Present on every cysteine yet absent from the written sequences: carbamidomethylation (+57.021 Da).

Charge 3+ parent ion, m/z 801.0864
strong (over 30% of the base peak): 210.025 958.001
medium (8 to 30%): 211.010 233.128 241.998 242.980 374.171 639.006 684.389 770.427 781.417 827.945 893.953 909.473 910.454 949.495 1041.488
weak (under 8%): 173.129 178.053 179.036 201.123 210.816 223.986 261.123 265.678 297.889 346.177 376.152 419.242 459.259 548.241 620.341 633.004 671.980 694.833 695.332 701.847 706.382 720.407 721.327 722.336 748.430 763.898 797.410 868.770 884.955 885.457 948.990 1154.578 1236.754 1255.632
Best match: (-17.03)-QVYLPYDTAPTPLELERERK
ID confidence: 0.90
Other candidates: nothing close
Modifications: cyclisation to pyroglutamate on the N-terminus; Monoisotopic mass: 2400.2325 Da; Error: +2.0 ppm; Backbone bonds with an ion: 6 of 19; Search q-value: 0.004; Neutral mass: 2400.237 Da; Residues the ladder does not order: Q1-Y3, T8-A9, P10-K20
Matched peaks:
  233.128 internal-PY-CO
  261.123 internal-PY
  346.177 a3
  374.171 b3
  376.152 internal-PYD
  684.389 y11++
  770.427 y13++
  827.945 y14++
  909.473 y15++
  948.990 y16-H2O++
  949.495 y16-NH3++
  958.001 y16++
Likely co-fragmented peptide: SLFTLMEPQHPFR/2 at m/z 801.91, with b2 201.123, y3 419.242, y7 910.454, y8 1041.488, y9 1154.578, y10 1255.632

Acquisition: Species listed for the study: Leishmania tarentolae and Trypanosoma cruzi cruzi. Digestion enzyme: trypsin. Data were collected on Q Exactive.